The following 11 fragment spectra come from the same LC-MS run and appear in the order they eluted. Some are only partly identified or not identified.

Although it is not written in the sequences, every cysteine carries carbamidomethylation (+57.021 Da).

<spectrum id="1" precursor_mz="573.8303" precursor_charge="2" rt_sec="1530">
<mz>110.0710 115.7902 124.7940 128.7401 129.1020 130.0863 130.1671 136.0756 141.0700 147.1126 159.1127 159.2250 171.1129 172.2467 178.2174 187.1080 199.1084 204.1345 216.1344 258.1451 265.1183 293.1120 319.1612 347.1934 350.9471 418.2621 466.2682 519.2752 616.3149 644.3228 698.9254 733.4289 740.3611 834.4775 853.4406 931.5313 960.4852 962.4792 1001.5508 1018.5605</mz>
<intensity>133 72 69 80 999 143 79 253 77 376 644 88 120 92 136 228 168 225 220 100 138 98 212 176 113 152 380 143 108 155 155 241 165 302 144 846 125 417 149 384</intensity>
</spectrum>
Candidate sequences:
1. KSPTAMLGTIK: 99%
Molecular formula: C50H91N13O15S
Residues the ladder does not order: A5-M6, G8-I10
Ion assignments:
  129.1020 y1-H2O
  130.0863 y1-NH3
  147.1126 y1
  199.1084 b2-NH3
  216.1344 b2
  418.2621 y4
  466.2682 y9++
  616.3149 b6
  733.4289 y7
  834.4775 y8
  931.5313 y9
  1018.5605 y10

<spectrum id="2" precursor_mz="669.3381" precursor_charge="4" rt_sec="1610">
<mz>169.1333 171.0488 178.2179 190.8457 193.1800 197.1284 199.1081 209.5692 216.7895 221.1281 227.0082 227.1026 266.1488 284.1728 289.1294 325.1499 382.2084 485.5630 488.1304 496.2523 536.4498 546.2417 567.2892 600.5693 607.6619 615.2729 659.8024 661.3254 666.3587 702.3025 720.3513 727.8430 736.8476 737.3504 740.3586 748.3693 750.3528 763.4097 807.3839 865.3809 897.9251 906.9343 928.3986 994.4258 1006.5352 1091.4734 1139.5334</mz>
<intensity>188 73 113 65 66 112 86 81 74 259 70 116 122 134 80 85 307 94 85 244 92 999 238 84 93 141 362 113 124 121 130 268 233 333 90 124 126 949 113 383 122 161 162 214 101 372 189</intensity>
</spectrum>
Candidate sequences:
1. DVREN(+0.98)SPEKVDTTPVSGVPVAPDHK: 85%
Molecular formula: C114H184N32O42
Residues the ladder does not order: D1-N5, P7-E8, K9-T13, P14-V15, S16-G17, P22-D23, H24-K25
Ion assignments:
  284.1728 y2
  382.2084 y7++
  496.2523 y4
  567.2892 y5
  615.2729 b5
  666.3587 y6
  702.3025 b6
  727.8430 b13-H2O++
  736.8476 b13++
  737.3504 b13++ isotope
  763.4097 y7
  897.9251 b17-H2O++
  906.9343 b17++
  928.3986 b8
  1006.5352 y10

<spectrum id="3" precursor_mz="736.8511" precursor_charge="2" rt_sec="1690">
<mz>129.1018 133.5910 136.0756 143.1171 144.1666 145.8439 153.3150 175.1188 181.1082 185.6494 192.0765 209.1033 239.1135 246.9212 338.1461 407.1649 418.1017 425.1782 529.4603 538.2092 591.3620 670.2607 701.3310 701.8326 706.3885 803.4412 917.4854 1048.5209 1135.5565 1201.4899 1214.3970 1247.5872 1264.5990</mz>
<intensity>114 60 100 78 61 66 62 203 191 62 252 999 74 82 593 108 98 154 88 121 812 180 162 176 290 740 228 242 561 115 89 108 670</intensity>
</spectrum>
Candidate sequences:
1. AHESMNPN(+0.98)GVIFR: 99%
Molecular formula: C63H97N19O20S
Residues the ladder does not order: G9-F12
Ion assignments:
  175.1188 y1
  181.1082 a2
  209.1033 b2
  338.1461 b3
  407.1649 b4-H2O
  425.1782 b4
  538.2092 b5-H2O
  591.3620 y5
  670.2607 b6
  701.3310 y12++
  701.8326 y12++ isotope
  706.3885 y6
  803.4412 y7
  917.4854 y8
  1048.5209 y9
  1135.5565 y10
  1264.5990 y11

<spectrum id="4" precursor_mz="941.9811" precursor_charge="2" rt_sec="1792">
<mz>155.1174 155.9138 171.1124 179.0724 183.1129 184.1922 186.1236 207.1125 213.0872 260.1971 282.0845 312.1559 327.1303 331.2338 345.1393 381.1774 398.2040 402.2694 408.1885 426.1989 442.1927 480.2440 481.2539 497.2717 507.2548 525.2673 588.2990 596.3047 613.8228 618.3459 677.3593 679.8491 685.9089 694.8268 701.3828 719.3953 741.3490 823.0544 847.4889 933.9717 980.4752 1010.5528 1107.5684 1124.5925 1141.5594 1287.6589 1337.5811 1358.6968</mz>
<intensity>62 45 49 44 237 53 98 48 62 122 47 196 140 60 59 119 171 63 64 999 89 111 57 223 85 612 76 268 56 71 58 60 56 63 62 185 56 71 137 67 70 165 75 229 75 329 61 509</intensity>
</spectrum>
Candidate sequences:
1. (+26.02)-VGENVAYNYKTSEAALK: 90%
Residues the ladder does not order: V1-G2, S12-E13, L16-K17
Ion assignments:
  155.1174 a2
  171.1124 internal-VA
  183.1129 b2
  260.1971 y2
  312.1559 b3
  331.2338 y3
  398.2040 a4
  402.2694 y4
  408.1885 b4-H2O
  426.1989 b4
  480.2440 internal-YKTS
  497.2717 y9-NH3++
  507.2548 b5-H2O
  525.2673 b5
  596.3047 b6
  618.3459 y6
  679.8491 y12++
  701.3828 y7-H2O
  719.3953 y7
  741.3490 b13++
  847.4889 y8
  1010.5528 y9
  1107.5684 y10-NH3
  1124.5925 y10
  1287.6589 y11
  1358.6968 y12

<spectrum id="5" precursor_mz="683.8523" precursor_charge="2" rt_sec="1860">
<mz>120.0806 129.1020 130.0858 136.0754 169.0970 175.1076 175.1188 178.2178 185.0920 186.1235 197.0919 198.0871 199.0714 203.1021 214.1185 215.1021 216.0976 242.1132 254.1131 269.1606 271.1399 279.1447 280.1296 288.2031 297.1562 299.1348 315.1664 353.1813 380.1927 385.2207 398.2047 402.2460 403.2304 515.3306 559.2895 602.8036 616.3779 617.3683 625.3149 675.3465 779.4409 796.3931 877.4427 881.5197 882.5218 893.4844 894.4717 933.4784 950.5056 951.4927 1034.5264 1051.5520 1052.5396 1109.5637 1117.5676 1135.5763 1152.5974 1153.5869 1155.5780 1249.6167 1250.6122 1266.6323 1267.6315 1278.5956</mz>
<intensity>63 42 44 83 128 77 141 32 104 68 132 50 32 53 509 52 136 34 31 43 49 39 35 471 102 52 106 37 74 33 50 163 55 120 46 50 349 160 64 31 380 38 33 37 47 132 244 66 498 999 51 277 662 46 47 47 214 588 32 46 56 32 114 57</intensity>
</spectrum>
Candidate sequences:
1. VNTTGN(+0.98)YTINLR: 99%
Molecular formula: C58H95N17O21
Residues the ladder does not order: none
Ion assignments:
  136.0754 imm(Y)
  175.1076 internal-TT-CO
  175.1188 y1
  185.0920 internal-TT-H2O
  186.1235 a2
  197.0919 b2-NH3
  198.0871 internal-NT-H2O
  203.1021 internal-TT
  214.1185 b2
  216.0976 internal-NT
  288.2031 y2
  297.1562 b3-H2O
  315.1664 b3
  385.2207 y3-NH3
  398.2047 b4-H2O
  402.2460 y3
  515.3306 y4
  616.3779 y5
  625.3149 y11-H2O++
  779.4409 y6
  877.4427 y7-NH3
  894.4717 y7
  933.4784 y8-H2O
  951.4927 y8
  1034.5264 y9-H2O
  1052.5396 y9
  1135.5763 y10-H2O
  1153.5869 y10
  1249.6167 y11-H2O
  1250.6122 y11-NH3
  1267.6315 y11

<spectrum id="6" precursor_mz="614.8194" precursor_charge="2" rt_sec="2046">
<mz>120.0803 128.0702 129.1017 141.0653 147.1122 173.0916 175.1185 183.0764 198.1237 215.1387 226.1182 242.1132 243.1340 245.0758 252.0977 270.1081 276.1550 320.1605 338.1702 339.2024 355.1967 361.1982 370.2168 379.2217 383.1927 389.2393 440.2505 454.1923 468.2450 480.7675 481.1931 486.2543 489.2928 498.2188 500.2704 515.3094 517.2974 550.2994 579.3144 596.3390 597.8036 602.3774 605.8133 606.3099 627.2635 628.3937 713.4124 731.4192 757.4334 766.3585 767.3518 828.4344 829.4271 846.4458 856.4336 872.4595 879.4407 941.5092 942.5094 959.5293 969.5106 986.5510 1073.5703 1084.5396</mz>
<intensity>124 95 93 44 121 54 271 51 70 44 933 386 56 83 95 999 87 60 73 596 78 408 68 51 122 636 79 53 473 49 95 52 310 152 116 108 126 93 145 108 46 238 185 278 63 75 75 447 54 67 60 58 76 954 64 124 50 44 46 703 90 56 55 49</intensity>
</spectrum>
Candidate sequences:
1. (+26.02)-ENLDEIKWR: 90%
Residues the ladder does not order: none
Ion assignments:
  128.0702 a1
  175.1185 y1
  215.1387 internal-EI-CO
  242.1132 a2
  243.1340 internal-EI
  245.0758 internal-DE
  252.0977 b2-H2O
  270.1081 b2
  355.1967 a3
  361.1982 y2
  383.1927 b3
  481.1931 b4-NH3
  486.2543 internal-DEIK
  489.2928 y3
  498.2188 b4
  602.3774 y4
  605.8133 precursor-H2O++
  606.3099 precursor-NH3++
  627.2635 b5
  713.4124 y5-H2O
  731.4192 y5
  828.4344 y6-H2O
  829.4271 y6-NH3
  846.4458 y6
  942.5094 y7-NH3
  959.5293 y7
  1073.5703 y8

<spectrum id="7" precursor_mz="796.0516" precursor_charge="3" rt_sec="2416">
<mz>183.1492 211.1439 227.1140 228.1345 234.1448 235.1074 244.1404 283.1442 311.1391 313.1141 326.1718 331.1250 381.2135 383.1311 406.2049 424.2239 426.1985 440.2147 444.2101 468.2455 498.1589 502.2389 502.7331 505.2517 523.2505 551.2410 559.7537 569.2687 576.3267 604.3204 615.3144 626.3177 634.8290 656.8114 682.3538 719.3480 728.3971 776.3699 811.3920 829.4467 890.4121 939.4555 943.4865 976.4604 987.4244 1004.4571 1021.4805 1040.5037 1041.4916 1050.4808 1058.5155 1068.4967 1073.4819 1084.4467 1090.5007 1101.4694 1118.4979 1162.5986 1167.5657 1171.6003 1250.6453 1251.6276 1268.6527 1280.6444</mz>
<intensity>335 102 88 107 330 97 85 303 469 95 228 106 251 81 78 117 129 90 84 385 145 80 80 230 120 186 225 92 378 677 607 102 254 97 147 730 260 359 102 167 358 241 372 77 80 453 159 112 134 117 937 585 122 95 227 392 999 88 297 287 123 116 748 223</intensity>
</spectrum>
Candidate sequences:
1. SRFNVN(+0.98)GNNNPIDNTIFSFSK: 99%
Molecular formula: C104H156N30O35
Residues the ladder does not order: S1-R2, F3-N4, S20-K21
Ion assignments:
  183.1492 internal-PI-CO
  211.1439 internal-PI
  227.1140 b2-NH3
  234.1448 y2
  235.1074 internal-FS
  244.1404 b2
  313.1141 internal-DNT-H2O
  326.1718 internal-PID
  331.1250 internal-DNT
  381.2135 y3
  440.2147 internal-NPID
  444.2101 internal-IDNT
  468.2455 y4
  502.7331 b9++
  505.2517 b4
  551.2410 b10-NH3++
  559.7537 b10++
  576.3267 a5
  604.3204 b5
  615.3144 y5
  626.3177 y11-NH3++
  634.8290 y11++
  719.3480 b6
  728.3971 y6
  776.3699 b7
  829.4467 y7
  890.4121 b8
  943.4865 y8
  976.4604 a9
  987.4244 b9-NH3
  1004.4571 b9
  1040.5037 y9-H2O
  1041.4916 y9-NH3
  1058.5155 y9
  1068.4967 b19-NH3++
  1090.5007 a10
  1101.4694 b10-NH3
  1118.4979 b10
  1171.6003 y10
  1250.6453 y11-H2O
  1251.6276 y11-NH3
  1268.6527 y11

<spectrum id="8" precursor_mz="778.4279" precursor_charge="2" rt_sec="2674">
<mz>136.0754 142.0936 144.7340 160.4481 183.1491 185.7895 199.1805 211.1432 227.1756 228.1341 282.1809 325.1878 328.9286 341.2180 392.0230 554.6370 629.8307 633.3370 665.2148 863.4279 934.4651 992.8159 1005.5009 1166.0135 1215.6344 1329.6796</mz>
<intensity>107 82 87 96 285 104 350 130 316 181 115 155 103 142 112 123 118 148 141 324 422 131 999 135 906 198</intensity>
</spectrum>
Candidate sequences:
1. ILNPIAATEFTLD(-18.01)R: 25%
2. ILNPIAATEFT(-18.01)LDR: 10%
Same sequence; the site is what is uncertain.
Ion assignments (top candidate):
  183.1491 internal-PI-CO
  199.1805 a2
  211.1432 internal-PI
  227.1756 b2
  228.1341 internal-LN
  282.1809 internal-PIA
  325.1878 internal-LNP
  341.2180 b3
  633.3370 y5
  863.4279 y7
  934.4651 y8
  1005.5009 y9
  1215.6344 y11
  1329.6796 y12

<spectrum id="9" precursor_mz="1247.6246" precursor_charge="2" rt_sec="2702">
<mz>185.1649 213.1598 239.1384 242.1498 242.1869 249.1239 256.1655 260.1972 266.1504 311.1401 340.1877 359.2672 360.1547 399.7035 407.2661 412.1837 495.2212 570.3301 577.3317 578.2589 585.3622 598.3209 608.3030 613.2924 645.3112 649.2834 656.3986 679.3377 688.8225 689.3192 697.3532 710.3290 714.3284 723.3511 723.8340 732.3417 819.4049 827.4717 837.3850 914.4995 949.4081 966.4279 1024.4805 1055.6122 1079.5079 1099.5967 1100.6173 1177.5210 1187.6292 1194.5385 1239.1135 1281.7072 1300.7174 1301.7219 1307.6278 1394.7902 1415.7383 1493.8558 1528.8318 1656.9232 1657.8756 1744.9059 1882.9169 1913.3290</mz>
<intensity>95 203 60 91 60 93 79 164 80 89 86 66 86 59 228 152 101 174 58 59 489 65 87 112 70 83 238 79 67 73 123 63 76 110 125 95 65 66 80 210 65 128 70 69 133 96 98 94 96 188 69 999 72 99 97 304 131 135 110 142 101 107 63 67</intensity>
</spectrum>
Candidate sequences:
1. (+42.01)-QINNTHSEIDLSSVSSGLYFLK: 80%
Ion assignments:
  242.1869 y2-H2O
  256.1655 a2
  260.1972 y2
  266.1504 b2-H2O
  407.2661 y3
  495.2212 b4-NH3
  570.3301 y4
  613.2924 b5
  645.3112 b11-H2O++
  688.8225 b12-H2O++
  689.3192 b12-NH3++
  732.3417 b6-H2O
  827.4717 y7
  837.3850 b7
  914.4995 y8
  949.4081 b8-NH3
  966.4279 b8
  1079.5079 b9
  1177.5210 b10-NH3
  1187.6292 y11
  1194.5385 b10
  1239.1135 precursor-NH3++
  1300.7174 y12
  1301.7219 y12 isotope
  1307.6278 b11
  1415.7383 y13
  1528.8318 y14
  1657.8756 y15
  1744.9059 y16

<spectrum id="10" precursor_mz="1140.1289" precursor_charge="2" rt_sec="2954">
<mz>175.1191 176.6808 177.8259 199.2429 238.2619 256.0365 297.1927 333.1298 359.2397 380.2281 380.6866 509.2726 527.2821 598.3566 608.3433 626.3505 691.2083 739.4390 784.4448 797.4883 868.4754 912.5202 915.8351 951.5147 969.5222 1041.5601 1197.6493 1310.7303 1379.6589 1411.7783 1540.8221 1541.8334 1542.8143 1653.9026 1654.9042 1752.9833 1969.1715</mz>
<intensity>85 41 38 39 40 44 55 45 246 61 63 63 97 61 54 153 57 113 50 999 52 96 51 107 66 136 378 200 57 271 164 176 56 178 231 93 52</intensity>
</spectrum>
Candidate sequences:
1. (+26.02)-KAATEVLETLGVEDPILDIAR: 85%
Residues the ladder does not order: K1-A3, T4-E5, G11-V12, P15-D18, I19-A20
Ion assignments:
  175.1191 y1
  297.1927 b3
  359.2397 y3
  380.2281 b4-H2O
  509.2726 b5-H2O
  527.2821 b5
  598.3566 a6
  608.3433 b6-H2O
  626.3505 b6
  739.4390 b7
  797.4883 y7
  868.4754 b8
  912.5202 y8
  951.5147 b9-H2O
  969.5222 b9
  1041.5601 y9
  1197.6493 y11
  1310.7303 y12
  1411.7783 y13
  1540.8221 y14
  1541.8334 y14 isotope
  1653.9026 y15
  1654.9042 y15 isotope
  1752.9833 y16

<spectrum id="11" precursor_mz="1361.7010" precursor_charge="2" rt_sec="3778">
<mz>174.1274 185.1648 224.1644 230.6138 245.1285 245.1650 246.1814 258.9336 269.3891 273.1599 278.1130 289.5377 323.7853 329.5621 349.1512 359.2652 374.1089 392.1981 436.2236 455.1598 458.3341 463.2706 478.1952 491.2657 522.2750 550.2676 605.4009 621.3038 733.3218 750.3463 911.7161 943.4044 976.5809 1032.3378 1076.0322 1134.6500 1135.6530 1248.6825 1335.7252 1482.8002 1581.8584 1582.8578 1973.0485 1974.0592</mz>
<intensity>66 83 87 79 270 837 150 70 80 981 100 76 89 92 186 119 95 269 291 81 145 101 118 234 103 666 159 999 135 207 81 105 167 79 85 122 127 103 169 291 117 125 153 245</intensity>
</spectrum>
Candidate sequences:
1. (+26.02)-VFYNAEPFFVFSNSAGNSLFVIVK: 90%
Residues the ladder does not order: V1-F2, P7-F9, S14-A15, G16-L19, V23-K24
Ion assignments:
  245.1285 internal-PF
  245.1650 a2
  246.1814 y2
  273.1599 b2
  278.1130 internal-YN
  349.1512 internal-YNA
  359.2652 y3
  392.1981 internal-PFF
  436.2236 b3
  458.3341 y4
  478.1952 internal-YNAE
  491.2657 internal-PFFV
  522.2750 a4
  550.2676 b4
  605.4009 y5
  621.3038 b5
  733.3218 b6-NH3
  750.3463 b6
  976.5809 y9
  1134.6500 y11
  1135.6530 y11 isotope
  1248.6825 y12
  1335.7252 y13
  1482.8002 y14
  1581.8584 y15
  1582.8578 y15 isotope
  1973.0485 y18
  1974.0592 y18 isotope

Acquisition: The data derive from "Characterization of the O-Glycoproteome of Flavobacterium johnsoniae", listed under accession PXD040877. This sample is of Flavobacterium johnsoniae UW101 origin. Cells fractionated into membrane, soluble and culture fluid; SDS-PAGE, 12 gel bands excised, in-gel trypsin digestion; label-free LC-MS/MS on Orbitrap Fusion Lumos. Recorded for this sample: strain: UW101; extract: SDS-PAGE gel bands, trypsin digest. Proteins were subjected to digestion with trypsin. Data were collected on Orbitrap Fusion Lumos.